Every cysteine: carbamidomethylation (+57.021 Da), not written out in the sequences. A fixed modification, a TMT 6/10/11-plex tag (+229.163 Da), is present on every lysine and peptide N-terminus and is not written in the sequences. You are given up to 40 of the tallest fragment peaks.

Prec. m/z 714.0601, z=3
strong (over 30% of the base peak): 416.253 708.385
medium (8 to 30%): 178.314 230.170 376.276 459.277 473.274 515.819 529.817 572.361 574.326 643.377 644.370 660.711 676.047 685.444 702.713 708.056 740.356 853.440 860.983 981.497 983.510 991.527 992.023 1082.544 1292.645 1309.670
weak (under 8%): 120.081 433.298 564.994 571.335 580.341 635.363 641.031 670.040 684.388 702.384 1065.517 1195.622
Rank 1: none found
Precursor neutral mass: 2139.158 Da

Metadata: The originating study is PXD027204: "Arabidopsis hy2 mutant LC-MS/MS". The sample was prepared from Arabidopsis thaliana. The enzyme used for digestion was trypsin. MS2 spectra: HCD, acquired on Orbitrap Fusion Lumos.